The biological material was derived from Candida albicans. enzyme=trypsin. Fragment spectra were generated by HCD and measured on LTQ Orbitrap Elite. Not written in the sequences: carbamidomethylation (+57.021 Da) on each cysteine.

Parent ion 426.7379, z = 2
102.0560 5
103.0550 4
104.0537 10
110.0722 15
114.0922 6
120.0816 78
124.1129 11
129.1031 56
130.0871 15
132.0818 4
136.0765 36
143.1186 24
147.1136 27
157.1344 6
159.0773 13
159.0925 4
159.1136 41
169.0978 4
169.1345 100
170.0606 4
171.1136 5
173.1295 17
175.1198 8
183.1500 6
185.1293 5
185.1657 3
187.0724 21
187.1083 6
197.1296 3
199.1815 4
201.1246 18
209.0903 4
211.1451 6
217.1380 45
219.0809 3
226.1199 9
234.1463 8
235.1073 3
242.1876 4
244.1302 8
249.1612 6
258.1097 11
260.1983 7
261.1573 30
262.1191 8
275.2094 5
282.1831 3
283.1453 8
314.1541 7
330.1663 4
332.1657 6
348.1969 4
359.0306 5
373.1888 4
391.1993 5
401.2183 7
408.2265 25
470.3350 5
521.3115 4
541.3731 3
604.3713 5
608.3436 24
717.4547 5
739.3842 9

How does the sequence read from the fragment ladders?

The uncharged mass of the precursor at m/z 426.7379 (2+) is 851.461 Da.

y series, read from the C-terminus, beginning at water plus a proton (19.018):
y1 147.1136: +128.0958 = K
y2 261.1573: +114.0437 = N
y3 408.2265: +147.0692 = F
y4 521.3115: +113.0850 = L/I
y5 608.3436: +87.0321 = S
y6 739.3842: +131.0406 = M
MH+ exceeds the last y ion by 113.08, corresponding to L/I

Matched peptide: LMSIFNK. Calculated mass: 851.458 Da. The masses do not tell L from I, so that choice is not read from the ladders.

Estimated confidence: high
Annotation:
- M immonium, 104.0537
- F immonium, 120.0816
- y(1)-18, 129.1031
- y(1)-17, 130.0871
- y(1), 147.1136
- a(2), 217.1380
- y(2)-17, 244.1302
- y(2), 261.1573
- b(3)-18, 314.1541
- b(3), 332.1657
- y(3)-17, 391.1993
- y(3), 408.2265
- y(4), 521.3115
- y(5), 608.3436
- y(6), 739.3842